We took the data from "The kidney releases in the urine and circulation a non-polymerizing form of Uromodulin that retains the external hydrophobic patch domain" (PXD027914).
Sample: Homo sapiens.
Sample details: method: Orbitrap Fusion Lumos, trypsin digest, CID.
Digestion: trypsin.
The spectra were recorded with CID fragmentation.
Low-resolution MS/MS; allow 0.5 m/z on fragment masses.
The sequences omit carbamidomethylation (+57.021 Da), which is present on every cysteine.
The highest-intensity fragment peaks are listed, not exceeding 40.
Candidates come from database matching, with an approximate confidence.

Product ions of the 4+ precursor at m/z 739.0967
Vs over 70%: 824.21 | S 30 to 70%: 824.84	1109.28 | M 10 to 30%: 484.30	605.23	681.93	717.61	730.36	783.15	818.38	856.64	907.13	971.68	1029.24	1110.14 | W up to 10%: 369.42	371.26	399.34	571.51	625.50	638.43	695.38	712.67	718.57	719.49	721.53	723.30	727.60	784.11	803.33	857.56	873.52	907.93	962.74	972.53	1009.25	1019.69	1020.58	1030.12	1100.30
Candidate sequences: {"LKELPGVCN[+0.9840]ETM[+15.9949]MALWEECKPCLK": "75%", "LKELPGVCN[+0.9840]ETMM[+15.9949]ALWEECKPCLK": "20%"}
Annotation (best match): 625.50 (y9++), 681.93 (y10++), 717.61 (y11++), 783.15 (y12++), 856.64 (y13++), 907.13 (y14++), 605.23 (y14+++), 971.68 (y15++), 1029.24 (y16++), 1109.28 (y17++), 824.21 (y20+++), 371.26 (b3), 484.30 (b4), 638.43 (b6), 369.42 (b7++), 695.38 (b12++)